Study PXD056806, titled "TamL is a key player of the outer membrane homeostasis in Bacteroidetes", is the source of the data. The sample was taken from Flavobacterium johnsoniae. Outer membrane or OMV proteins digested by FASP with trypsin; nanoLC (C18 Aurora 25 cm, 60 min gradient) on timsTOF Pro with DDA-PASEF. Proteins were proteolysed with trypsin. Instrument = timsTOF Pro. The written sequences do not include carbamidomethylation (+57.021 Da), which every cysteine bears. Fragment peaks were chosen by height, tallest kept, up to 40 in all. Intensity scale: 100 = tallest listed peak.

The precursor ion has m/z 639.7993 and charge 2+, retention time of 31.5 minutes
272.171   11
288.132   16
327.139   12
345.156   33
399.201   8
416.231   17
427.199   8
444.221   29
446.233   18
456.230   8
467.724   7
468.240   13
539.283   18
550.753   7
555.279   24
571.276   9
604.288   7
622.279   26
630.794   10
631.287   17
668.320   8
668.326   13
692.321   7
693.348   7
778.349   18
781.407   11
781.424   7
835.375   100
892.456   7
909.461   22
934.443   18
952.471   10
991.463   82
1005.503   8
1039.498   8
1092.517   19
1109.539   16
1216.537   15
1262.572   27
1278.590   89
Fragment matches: 272.171: y2 | 604.288: y5 | 778.349: y7 | 835.375: y8 | 934.443: y9 | 467.724: y9(2+) | 991.463: y10 | 1092.517: y11 | 288.132: b2 | 345.156: b3 | 444.221: b4 | 416.231: a4 | 630.794: p-H2O(2+) | 631.287: p-NH3(2+) | 1278.590: p
Rank 1: WTGVGSSNSMPR (confidence 99%)
Molecular formula: C53H83N17O18S
Calculated mass: 1277.5823 Da
Precursor mass error: +1.4 ppm
Bonds covered: 7 of 11
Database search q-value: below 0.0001
Taxon: Flavobacterium johnsoniae
Observed mass: 1277.584 Da
Residues whose order the peaks leave open: N8-M10, P11-R12